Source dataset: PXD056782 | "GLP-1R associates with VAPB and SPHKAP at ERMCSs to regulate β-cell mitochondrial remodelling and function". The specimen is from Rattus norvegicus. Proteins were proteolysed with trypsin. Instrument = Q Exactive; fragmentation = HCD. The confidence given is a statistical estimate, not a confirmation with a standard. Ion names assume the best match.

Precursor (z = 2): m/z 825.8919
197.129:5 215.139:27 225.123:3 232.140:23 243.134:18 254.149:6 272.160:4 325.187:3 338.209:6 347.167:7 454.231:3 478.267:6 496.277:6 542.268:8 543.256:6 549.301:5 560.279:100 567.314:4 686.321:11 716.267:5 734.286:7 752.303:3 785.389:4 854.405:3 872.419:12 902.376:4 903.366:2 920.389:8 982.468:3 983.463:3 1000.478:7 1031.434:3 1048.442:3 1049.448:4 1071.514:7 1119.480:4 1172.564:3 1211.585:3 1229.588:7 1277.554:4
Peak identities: y2+ = 232.140, y3+ = 347.167, y5+ = 560.279, y7+ = 752.303, b2+ = 243.134, y5-H2O+ = 542.268, y5-NH3+ = 543.256, y7-H2O+ = 734.286, y9-H2O+ = 920.389, y10-H2O+ = 1048.442, y11-H2O+ = 1119.480, y13-H2O+ = 1277.554, b2-H2O+ = 225.123, b3-H2O+ = 338.209, b5-H2O+ = 496.277, b6-H2O+ = 567.314, a2+ = 215.139, internal LGT-H2O = 254.149, internal LGT = 272.160, y10-H2O+ 13C = 1049.448
Potential peptides:
- EILGTAQSVGC[Dioxidation]NVDGR [0.40]
Measured neutral mass: 1649.769 Da